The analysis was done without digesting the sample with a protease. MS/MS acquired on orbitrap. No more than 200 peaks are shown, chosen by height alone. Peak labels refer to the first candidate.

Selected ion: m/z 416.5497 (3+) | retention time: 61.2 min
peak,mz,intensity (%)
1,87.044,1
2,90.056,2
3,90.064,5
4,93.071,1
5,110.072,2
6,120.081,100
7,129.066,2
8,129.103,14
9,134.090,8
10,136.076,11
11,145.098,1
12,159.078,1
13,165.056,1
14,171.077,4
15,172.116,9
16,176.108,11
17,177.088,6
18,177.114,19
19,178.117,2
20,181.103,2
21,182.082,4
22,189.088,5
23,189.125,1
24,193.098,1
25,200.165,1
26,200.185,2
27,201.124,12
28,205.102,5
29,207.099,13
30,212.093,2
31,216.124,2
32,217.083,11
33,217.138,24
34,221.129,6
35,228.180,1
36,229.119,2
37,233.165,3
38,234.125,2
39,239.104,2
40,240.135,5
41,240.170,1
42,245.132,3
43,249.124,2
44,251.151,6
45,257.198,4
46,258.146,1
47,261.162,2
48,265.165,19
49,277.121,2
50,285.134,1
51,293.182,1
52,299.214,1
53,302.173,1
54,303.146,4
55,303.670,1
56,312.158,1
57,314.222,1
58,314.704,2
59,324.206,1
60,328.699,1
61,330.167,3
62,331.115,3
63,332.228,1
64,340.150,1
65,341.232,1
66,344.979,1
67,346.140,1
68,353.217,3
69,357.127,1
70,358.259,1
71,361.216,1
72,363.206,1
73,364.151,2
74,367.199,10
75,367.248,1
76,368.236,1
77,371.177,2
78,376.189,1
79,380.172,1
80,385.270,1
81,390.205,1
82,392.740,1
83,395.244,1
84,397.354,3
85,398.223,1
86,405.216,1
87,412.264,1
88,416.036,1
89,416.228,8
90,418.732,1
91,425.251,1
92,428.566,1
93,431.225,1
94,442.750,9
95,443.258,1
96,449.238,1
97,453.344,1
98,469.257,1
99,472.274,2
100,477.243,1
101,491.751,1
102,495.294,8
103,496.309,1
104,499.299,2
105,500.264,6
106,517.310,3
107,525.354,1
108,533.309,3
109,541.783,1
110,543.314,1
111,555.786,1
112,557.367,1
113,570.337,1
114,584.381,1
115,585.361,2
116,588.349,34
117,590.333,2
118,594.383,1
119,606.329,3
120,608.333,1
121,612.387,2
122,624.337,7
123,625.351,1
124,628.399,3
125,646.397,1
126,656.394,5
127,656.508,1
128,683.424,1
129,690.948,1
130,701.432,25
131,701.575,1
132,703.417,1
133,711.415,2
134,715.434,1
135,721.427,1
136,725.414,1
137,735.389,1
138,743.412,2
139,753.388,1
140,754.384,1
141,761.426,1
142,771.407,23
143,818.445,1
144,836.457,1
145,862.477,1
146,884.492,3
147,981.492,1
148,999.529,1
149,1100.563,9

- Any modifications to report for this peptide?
  No, none.

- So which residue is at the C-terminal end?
  Y, that is, tyrosine.

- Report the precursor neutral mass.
  1246.627 Da, where the mass equals 3 times (m/z − 1.00728).

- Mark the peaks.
  120.081: F immonium
136.076: Y immonium
182.082: y1
221.129: a2
239.104: y2
249.124: b2
303.670: y5-H2O++
312.158: TDL-H2O internal
314.222: KKG internal
330.167: TDL internal
346.140: b3-H2O
364.151: b3
367.199: y3
376.189: DLF internal
390.205: LFE internal
405.216: FEK internal
442.750: y7++
491.751: y8-NH3++
495.294: y4
500.264: y8++
533.309: FEKK internal
541.783: y9-H2O++
606.329: y5-H2O
624.337: y5
771.407: y6
884.492: y7
1100.563: y9

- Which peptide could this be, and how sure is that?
  FTDLFEKKGY
Match confidence: near certain

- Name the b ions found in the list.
  b2 and b3.

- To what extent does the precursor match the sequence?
  Calc. m/z 416.5484, error +3.1 ppm.

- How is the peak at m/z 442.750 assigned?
  The ion y7++ accounts for m/z 442.750: the last 7 residues (LFEKKGY), charge 2+.

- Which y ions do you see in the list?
  y1, y2, y3, y4, y5, y6, y7, y8 and y9.